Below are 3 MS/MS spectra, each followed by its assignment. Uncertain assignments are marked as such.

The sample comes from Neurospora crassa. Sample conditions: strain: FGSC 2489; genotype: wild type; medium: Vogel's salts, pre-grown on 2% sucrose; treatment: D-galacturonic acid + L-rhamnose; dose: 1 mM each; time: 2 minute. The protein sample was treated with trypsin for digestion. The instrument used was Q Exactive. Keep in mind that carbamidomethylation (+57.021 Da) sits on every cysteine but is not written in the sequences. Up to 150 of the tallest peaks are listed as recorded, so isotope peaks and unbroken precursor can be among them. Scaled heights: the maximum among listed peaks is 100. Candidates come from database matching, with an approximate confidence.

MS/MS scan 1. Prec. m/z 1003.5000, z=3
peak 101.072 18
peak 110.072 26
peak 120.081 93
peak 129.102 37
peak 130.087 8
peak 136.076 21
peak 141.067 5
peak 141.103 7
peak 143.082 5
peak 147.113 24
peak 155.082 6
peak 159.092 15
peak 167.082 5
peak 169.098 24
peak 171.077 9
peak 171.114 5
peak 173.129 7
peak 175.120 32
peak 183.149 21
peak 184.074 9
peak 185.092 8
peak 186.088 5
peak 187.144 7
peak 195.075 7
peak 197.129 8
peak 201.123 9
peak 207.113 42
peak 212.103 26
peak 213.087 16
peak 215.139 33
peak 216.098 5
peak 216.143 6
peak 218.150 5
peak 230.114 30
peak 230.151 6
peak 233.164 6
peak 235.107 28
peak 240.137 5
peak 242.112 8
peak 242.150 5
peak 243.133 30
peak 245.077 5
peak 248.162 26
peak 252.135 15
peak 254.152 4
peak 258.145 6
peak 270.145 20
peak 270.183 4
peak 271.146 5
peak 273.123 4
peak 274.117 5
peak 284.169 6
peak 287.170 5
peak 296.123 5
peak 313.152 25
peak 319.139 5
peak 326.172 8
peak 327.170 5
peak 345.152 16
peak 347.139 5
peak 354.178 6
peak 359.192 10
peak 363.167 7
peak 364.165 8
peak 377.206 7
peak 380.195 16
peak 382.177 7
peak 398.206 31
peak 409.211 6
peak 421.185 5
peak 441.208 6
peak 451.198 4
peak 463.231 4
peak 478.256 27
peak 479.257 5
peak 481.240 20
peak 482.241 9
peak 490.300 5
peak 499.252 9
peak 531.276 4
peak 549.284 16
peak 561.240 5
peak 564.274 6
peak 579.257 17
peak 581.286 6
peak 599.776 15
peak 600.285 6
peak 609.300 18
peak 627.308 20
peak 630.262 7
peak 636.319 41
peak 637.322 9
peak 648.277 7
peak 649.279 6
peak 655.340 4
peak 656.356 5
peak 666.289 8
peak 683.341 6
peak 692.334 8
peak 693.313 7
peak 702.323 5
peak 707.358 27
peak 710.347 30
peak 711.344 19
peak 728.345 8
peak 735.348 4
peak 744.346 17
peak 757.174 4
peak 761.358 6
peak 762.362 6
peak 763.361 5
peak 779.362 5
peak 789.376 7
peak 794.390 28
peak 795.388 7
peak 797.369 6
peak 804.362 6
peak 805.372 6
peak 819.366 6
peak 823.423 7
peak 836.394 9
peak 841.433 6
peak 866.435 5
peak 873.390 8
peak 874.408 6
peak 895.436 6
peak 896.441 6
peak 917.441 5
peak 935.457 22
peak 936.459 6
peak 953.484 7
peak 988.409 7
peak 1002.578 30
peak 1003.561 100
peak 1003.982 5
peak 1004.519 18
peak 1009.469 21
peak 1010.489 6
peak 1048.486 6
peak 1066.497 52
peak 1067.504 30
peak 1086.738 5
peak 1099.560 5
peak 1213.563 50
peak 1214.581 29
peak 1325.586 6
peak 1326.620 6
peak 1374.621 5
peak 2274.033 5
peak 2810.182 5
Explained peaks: 147.11 = y1 +K; 248.16 = y2 +T; 377.21 = y3 +E; 478.26 = y4 +T; 549.28 = y5 +A; 636.32 = y6 +S; 707.36 = y7 +A; 354.18 = y7^2; 794.39 = y8 +S; 895.44 = y9 +T; 1009.47 = y10 +N; 1066.50 = y11 +G; 1213.56 = y12 +F; 235.11 = b2 +SF; 382.18 = b3 +F; 797.37 = b8; 953.48 = b10 +GV; 129.10 = y1-H2O; 130.09 = y1-NH3; 230.15 = y2-H2O; 359.19 = y3-H2O; 531.28 = y5-H2O; 1048.49 = y11-H2O; 364.17 = b3-H2O; 421.19 = b4-H2O; 579.26 = b6-H2O; 666.29 = b7-H2O; 779.36 = b8-H2O; 836.39 = b9-H2O; 935.46 = b10-H2O; 207.11 = a2; 141.10 = internal PA-CO; 169.10 = internal PA; 171.11 = internal IG; 173.13 = internal SI-CO; 187.14 = internal TL-CO; 197.13 = internal VP; 201.12 = internal SI; 212.10 = internal TQ-H2O; 215.14 = internal TL; 216.10 = internal NT; 230.11 = internal TQ; 252.14 = internal PAT-H2O; 254.15 = internal GVP; 258.15 = internal SIG; 270.15 = internal PAT; 270.18 = internal IGV; 319.14 = internal FGN; 363.17 = internal FGGT; 398.21 = internal PATQ; 499.25 = internal PATQT; 627.31 = internal PATQTQ; 101.07 = imm(Q); 120.08 = imm(F); 216.14 = internal TL isotope; 271.15 = internal PAT isotope; 479.26 = y4 isotope; 637.32 = y6 isotope; 795.39 = y8 isotope; 896.44 = y9 isotope; 936.46 = b10-H2O isotope; 1067.50 = y11 isotope
Proposed sequence: SFFGGTSIGVPATQTQTLFGNTSASATETK with an M+2 precursor [95%]
Bonds covered: 16 of 29

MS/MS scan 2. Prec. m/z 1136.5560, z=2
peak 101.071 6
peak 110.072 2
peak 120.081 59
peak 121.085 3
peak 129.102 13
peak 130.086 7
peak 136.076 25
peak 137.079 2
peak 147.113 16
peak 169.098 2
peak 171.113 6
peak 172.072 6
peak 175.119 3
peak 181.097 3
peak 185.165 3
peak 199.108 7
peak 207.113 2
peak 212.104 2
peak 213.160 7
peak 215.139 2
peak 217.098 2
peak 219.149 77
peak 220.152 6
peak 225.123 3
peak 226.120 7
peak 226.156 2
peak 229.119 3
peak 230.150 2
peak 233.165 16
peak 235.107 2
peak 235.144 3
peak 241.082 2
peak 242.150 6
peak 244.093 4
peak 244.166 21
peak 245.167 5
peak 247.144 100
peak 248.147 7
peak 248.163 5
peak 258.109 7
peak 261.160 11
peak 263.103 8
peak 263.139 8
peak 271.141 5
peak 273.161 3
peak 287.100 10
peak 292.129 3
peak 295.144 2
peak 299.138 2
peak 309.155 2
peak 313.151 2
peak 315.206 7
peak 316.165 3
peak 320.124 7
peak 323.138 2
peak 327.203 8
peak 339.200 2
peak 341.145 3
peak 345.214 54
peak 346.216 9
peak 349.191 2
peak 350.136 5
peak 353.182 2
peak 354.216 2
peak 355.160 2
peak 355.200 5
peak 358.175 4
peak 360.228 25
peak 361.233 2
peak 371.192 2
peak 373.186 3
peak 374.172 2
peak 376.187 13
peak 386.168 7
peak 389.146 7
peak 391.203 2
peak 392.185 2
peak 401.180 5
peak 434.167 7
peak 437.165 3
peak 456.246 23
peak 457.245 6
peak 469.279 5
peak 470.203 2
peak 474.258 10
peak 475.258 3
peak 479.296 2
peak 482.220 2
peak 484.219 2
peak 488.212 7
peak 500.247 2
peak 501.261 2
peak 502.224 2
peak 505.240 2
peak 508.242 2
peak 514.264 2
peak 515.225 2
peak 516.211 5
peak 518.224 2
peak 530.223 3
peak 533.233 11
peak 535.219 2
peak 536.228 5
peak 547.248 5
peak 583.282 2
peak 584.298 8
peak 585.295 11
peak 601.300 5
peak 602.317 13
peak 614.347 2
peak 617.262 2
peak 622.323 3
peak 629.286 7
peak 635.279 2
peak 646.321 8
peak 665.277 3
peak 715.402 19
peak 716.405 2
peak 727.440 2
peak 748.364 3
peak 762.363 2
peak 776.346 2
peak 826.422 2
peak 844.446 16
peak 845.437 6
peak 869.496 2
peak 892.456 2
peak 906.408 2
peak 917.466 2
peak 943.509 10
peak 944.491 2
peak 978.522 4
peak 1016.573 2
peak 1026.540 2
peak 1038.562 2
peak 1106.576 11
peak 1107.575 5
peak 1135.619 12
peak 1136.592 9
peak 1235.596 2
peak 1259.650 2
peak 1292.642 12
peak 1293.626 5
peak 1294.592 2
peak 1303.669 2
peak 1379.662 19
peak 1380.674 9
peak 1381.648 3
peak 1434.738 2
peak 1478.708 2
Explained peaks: 147.11 = y1 +K; 248.16 = y2 +T; 345.21 = y3 +P; 474.26 = y4 +E; 602.32 = y5 +Q; 715.40 = y6 +L; 844.45 = y7 +E; 943.51 = y8 +V; 1106.58 = y9 +Y; 1292.64 = y11 +GE; 1379.66 = y12 +S; 247.14 = b2 +FV; 360.23 = b3 +L; 622.32 = b5 +FD; 892.46 = b8 +GNV; 129.10 = y1-H2O; 130.09 = y1-NH3; 230.15 = y2-H2O; 327.20 = y3-H2O; 456.25 = y4-H2O; 584.30 = y5-H2O; 585.30 = y5-NH3; 826.42 = y7-H2O; 219.15 = a2; 171.11 = internal PT-CO; 172.07 = internal GN; 181.10 = internal PT-H2O; 185.17 = internal VL-CO; 199.11 = internal PT; 213.16 = internal VL; 229.12 = internal VE; 233.17 = internal LF-CO; 235.11 = internal FD-CO; 235.14 = internal YV-CO; 242.15 = internal LQ; 258.11 = internal QE; 261.16 = internal LF; 263.10 = internal FD; 263.14 = internal YV; 271.14 = internal GNV; 287.10 = internal DGN; 320.12 = internal FDG; 350.14 = internal GEY; 353.18 = internal ELQ-H2O; 355.16 = internal QEP; 358.18 = internal GNVS; 371.19 = internal ELQ; 374.17 = internal EYV-H2O; 376.19 = internal LFD; 386.17 = internal DGNV; 392.19 = internal EYV; 434.17 = internal FDGN; 437.17 = internal SGEY; 475.26 = internal VLFD; 101.07 = imm(Q); 120.08 = imm(F); 136.08 = imm(Y); 121.09 = imm(F) isotope; 137.08 = imm(Y) isotope; 220.15 = a2 isotope; 248.15 = b2 isotope; 346.22 = y3 isotope; 361.23 = b3 isotope; 457.25 = y4-H2O isotope; 716.41 = y6 isotope; 1107.58 = y9 isotope; 1380.67 = y12 isotope
Proposed sequence: FVLFDGNVSGEYVELQEPTK with an M+1 precursor [80%] or FVLFDGN(deam)VSGEYVELQEPTK [20%]
The extra dalton could be deamidation or an isotope peak.

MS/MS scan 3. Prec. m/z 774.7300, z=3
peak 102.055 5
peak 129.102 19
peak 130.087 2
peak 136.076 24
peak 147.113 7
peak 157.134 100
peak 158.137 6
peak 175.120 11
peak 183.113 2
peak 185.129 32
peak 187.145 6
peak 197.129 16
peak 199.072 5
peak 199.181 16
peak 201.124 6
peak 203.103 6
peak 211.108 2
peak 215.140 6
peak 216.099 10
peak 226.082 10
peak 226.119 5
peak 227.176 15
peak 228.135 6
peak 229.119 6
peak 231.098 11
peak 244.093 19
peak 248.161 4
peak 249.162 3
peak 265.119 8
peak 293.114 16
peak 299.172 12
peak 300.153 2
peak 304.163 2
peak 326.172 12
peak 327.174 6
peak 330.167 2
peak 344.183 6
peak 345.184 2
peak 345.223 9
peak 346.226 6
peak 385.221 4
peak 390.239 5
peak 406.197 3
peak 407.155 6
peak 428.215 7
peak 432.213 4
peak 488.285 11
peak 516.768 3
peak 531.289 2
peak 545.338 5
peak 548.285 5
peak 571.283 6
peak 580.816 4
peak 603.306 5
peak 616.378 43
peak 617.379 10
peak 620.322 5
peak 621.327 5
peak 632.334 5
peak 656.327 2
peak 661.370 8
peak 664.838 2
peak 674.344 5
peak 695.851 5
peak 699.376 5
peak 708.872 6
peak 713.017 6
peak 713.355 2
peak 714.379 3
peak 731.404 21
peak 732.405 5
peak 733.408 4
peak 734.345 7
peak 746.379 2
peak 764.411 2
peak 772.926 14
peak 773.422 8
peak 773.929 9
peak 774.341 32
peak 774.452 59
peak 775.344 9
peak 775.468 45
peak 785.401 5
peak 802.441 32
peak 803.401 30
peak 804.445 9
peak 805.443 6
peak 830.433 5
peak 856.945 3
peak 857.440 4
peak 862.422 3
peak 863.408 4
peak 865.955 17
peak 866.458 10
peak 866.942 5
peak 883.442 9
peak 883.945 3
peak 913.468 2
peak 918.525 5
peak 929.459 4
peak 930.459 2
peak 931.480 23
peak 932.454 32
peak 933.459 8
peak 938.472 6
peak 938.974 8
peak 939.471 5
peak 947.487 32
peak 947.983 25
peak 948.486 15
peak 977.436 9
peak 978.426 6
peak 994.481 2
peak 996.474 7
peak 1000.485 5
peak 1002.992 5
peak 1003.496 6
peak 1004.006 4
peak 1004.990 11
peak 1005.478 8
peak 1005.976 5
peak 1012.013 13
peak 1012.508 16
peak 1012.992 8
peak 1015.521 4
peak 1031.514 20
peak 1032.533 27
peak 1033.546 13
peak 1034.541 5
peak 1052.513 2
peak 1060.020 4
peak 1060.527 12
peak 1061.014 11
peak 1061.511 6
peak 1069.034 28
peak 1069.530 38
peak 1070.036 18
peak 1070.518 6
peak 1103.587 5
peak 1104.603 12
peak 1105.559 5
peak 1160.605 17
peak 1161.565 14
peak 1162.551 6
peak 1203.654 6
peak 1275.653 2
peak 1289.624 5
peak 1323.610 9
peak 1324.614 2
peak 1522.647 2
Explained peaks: 175.12 = y1 +R; 304.16 = y2 +E; 432.21 = y3 +Q; 531.29 = y4 +V; 632.33 = y5 +T; 746.38 = y6 +N; 803.40 = y7 +G; 932.45 = y8 +E; 1031.51 = y9 +V; 1323.61 = y11 +YE; 785.40 = y7-H2O; 830.43 = y14-H2O^2; 1000.49 = b18-H2O^2; 102.06 = imm(E); 136.08 = imm(Y); 933.46 = y8 isotope; 1324.61 = y11 isotope
Proposed sequence: STPETQKLLYEVEGNTVQER with an M+1 precursor [65%] or none of these [35%]